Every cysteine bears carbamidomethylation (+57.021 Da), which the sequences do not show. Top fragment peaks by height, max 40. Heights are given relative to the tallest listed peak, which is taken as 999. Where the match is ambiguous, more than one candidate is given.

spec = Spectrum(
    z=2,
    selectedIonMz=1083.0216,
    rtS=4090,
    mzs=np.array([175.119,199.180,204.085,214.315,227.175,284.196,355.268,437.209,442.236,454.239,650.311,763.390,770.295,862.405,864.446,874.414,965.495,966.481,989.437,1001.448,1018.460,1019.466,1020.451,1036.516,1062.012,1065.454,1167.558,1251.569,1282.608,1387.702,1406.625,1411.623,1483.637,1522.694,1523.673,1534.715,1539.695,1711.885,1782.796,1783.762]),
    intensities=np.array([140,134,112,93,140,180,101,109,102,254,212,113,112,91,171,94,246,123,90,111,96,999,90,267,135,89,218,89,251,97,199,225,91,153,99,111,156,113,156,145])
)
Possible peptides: {"LLGVDQQEDMATTLSSTAER": "99%"}
PTMs: none
Calculated monoisotopic mass: 2164.0318 Da
Mass error: -1.4 ppm
Bonds covered: 13 of 19
Observed mass: 2164.029 Da
Order not fixed by the main ion series: D5-Q6, S15-E19
Matched peaks: 175.119 [y1]; 199.180 [a2]; 227.175 [b2]; 284.196 [b3]; 650.311 [y6]; 763.390 [y7]; 864.446 [y8]; 965.495 [y9]; 1036.516 [y10]; 1167.558 [y11]; 1282.608 [y12]; 1411.623 [y13]; 1522.694 [y14-NH3]; 1539.695 [y14]; 1782.796 [y16]

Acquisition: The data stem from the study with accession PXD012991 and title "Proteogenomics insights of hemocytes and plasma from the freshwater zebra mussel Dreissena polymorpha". Derived from Dreissena polymorpha. Digestion of the proteins employed trypsin. For these measurements the instrument was Q Exactive.